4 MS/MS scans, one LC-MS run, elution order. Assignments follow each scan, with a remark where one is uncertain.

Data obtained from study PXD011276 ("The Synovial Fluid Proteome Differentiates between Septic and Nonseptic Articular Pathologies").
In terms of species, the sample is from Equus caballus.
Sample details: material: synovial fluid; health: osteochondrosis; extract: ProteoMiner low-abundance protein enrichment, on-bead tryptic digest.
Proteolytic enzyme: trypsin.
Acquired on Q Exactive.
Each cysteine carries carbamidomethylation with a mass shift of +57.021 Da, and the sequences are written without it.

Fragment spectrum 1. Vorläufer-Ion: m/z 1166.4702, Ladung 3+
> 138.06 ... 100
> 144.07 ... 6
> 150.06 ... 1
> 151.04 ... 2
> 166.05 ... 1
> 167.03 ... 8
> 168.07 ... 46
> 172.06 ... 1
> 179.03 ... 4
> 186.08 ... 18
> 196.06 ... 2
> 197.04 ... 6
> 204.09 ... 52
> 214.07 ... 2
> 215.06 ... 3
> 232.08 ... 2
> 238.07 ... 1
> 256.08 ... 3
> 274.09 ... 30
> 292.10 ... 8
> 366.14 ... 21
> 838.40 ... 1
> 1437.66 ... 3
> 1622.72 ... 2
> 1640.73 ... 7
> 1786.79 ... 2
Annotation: none
First choice: unknown
Precursor neutral mass: 3496.389 Da

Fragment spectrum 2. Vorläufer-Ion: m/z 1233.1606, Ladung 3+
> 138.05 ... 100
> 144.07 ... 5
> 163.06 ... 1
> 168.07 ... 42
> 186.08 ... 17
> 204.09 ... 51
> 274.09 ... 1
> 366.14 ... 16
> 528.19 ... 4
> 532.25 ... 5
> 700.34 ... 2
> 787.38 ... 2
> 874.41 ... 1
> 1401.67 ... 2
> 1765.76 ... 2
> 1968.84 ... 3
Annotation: y4 (532.25), y6 +PA (700.34), y7 +S (787.38), y8 +S (874.41), HexNAc fragment (138.05), HexNAc fragment (144.07), HexNAc-2H2O (168.07), HexNAc-H2O (186.08), HexNAc (204.09), HexHexNAc (366.14), Hex2HexNAc (528.19), Y0 (1765.76), Y1 (1968.84)
First choice: LSCNSSGWSSPAPQCK with an N-glycan of about 1931 Da, composition not settled, taking the precursor as the M+1 isotope peak
Probability: 90%
Other candidates: n/a
Precursor neutral mass: 3696.460 Da

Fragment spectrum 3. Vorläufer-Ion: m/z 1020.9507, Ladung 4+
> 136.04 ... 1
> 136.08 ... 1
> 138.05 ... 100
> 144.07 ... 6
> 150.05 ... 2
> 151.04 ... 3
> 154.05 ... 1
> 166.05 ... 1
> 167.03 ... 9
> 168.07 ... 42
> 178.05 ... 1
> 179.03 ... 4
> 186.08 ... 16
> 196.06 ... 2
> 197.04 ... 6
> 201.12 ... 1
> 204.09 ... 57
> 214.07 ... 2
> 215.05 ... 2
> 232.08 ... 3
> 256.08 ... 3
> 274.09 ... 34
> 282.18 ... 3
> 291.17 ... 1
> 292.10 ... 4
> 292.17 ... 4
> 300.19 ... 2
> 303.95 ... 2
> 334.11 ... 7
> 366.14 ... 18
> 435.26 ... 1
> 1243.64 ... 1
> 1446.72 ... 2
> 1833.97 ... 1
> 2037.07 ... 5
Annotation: y3 +GSK (291.17), y12 (1243.64), b2 +LS (201.12), b3 +V (300.19), b3-H2O (282.18), HexNAc fragment (138.05), HexNAc fragment (144.07), HexNAc-2H2O (168.07), HexNAc-H2O (186.08), HexNAc (204.09), NeuAc-H2O (274.09), NeuAc (292.10), HexHexNAc (366.14), Y0 (1833.97), Y1 (2037.07), int. YK (292.17), imm Y (136.08)
First choice: LSVYKPLAGN[+2245.7990]HSLYGSK at M+1
Probability: 90%
Other candidates: n/a
Molecular formula: C170H271N29O85 | Explained intensity: 84% | Backbone bonds with an ion: 4 of 16 | Organism: Equus caballus | Precursor neutral mass: 4079.774 Da (M+1 peak)

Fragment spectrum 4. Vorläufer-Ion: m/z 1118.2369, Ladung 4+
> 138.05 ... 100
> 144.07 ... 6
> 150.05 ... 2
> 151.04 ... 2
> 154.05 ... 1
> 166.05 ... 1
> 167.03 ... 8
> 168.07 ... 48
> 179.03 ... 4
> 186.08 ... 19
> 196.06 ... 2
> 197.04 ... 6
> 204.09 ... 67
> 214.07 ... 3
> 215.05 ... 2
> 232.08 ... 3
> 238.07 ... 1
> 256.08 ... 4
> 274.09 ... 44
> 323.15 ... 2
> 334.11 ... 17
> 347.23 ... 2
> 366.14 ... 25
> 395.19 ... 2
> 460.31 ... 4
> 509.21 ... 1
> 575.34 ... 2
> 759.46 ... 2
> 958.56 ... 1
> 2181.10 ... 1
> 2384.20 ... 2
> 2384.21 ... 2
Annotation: y3 +SLK (347.23), y4 +L (460.31), y5 +D (575.34), y7 +AL (759.46), y9 +AQ (958.56), b3 +NAH (323.15), b5 +GE (509.21), HexNAc fragment (138.05), HexNAc fragment (144.07), HexNAc-2H2O (168.07), HexNAc-H2O (186.08), HexNAc (204.09), NeuAc-H2O (274.09), HexHexNAc (366.14), Y0 (2181.10), Y1 (2384.20)
First choice: NAHGEEKENLTAQALDLSLK plus an N-glycan near 2288 Da; its composition is open, taking the precursor as the M+1 isotope peak
Probability: 90%
Other candidates: n/a
Precursor neutral mass: 4468.918 Da